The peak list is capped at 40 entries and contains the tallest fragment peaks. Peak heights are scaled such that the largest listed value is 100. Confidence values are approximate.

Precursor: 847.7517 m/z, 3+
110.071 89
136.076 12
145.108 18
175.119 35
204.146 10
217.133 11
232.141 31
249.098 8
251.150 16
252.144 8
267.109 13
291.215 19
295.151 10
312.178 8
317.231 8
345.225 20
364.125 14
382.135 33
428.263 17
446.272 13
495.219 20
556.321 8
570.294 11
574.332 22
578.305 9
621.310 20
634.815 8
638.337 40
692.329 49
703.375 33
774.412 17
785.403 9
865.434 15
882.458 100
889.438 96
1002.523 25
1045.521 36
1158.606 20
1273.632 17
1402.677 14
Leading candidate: (itraq4)-SITQEADLHEDIYPFPTQHR
Chance of being right: 0.99
Alternative assignments: none
Chemical formula: C110[13C]3H169N30[15N]O36
Theoretical neutral mass: 2540.2418 Da
Share of listed intensity explained: 95%
Bond coverage: 17 of 19
Organism: Mus musculus
Measured neutral mass: 2540.233 Da
Order not fixed by the main ion series: P16-Q18
Ion assignments: 882.458 y7, 889.438 b7, 110.071 Imm-H, 692.329 b11^2+, 638.337 y5, 1045.521 y8, 175.119 y1, 382.135 HED internal, 703.375 b5, 232.141 b1, 1002.523 b8, 574.332 b4, 1158.606 y9, 345.225 b2, 621.310 y5-NH3, 495.219 DLHE internal, 145.108 intact tag, 774.412 b6, 428.263 b3-H2O, 1273.632 y10, 251.150 LH internal, 865.434 y7-NH3, 364.125 HED-H2O internal, 1402.677 y11, 446.272 b3, 267.109 HE internal, 136.076 Imm-Y, 570.294 b9^2+, 204.146 a1, 295.151 y2-NH3, 785.403 y6, 556.321 b4-H2O, 249.098 HE-H2O internal, 317.231 a2, 312.178 y2, 634.815 b10^2+

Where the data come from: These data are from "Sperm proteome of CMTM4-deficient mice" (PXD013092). The sample was sourced from Mus musculus. Conditions of this sample: material: sperm; itraq mix: Cmtm4 knockout and wild type. Protease for the digest: trypsin. Acquisition instrument: Q Exactive.